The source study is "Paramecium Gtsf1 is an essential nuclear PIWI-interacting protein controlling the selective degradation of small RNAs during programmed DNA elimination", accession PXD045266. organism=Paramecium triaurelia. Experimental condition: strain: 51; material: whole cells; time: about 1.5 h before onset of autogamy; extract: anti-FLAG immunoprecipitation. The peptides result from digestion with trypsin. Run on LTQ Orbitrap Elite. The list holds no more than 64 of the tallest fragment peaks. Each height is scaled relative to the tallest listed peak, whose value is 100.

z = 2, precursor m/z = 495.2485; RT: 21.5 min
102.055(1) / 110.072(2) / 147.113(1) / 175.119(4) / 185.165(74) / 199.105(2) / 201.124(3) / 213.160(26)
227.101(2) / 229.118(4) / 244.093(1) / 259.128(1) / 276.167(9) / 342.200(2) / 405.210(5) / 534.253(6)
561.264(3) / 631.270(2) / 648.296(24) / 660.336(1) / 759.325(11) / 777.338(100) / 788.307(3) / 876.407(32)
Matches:
  IVENEETR 0.99
Molecular formula: C40H68N12O17; Bonds covered: 7 of 7; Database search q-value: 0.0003; Source protein: Uncharacterized protein (POCTA_138.1.T0120057, A0A8S1SJP5); Location: 1785-1792; Measured neutral mass: 988.482 Da
Annotation:
- imm. E, 102.055
- y1, 175.119
- a2, 185.165
- internal VE-CO, 201.124
- b2, 213.160
- internal VE, 229.118
- internal EN, 244.093
- y2, 276.167
- b3, 342.200
- y3, 405.210
- y4, 534.253
- y5-NH3, 631.270
- y5, 648.296
- y6-H2O, 759.325
- y6, 777.338
- y7, 876.407